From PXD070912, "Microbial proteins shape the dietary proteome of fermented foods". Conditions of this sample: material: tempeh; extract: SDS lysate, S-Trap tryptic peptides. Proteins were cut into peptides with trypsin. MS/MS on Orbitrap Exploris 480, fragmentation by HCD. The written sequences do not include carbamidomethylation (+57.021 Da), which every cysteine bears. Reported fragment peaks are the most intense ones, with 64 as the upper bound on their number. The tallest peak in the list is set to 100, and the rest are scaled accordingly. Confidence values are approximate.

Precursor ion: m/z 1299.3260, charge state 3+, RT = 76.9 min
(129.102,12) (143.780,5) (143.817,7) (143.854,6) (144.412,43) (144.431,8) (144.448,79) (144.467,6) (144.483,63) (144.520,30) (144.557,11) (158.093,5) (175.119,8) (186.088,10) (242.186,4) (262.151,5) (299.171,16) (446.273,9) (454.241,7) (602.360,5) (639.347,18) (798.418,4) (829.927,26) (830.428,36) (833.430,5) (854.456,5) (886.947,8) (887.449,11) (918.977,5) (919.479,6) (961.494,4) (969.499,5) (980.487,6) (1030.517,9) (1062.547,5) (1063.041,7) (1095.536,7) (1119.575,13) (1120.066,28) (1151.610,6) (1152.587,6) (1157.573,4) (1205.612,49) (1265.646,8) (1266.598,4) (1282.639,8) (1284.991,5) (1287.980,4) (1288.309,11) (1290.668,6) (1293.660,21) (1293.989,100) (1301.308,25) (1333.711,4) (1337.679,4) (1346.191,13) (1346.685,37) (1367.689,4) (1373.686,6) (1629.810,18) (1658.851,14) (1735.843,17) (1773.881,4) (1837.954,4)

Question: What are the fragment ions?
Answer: 175.119 y1, 262.151 y2, 446.273 y4, 602.360 y6, 833.430 y8, 961.494 y9, 1205.612 y11, 1333.711 y12, 1658.851 y15, 829.927 y15²⁺, 886.947 y16²⁺, 1030.517 y18²⁺, 186.088 b2, 299.171 b3, 639.347 b6, 1151.610 b10, 1367.689 b12, 854.456 b16²⁺, 918.977 b17²⁺, 969.499 b18²⁺, 1062.547 b19²⁺, 1119.575 b20²⁺, 1346.191 b24²⁺, 1337.679 b24-NH3²⁺, 158.093 a2, 1293.660 precursor-NH3³⁺, 454.241 int PNNK, 830.428 y15²⁺ isotope, 887.449 y16²⁺ isotope, 919.479 b17²⁺ isotope, 1063.041 b19²⁺ isotope, 1346.685 b24²⁺ isotope

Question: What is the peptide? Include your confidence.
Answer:
1) NALKPDNRIESEGGLIETWNPNNKPFQCAGVALSR | 0.99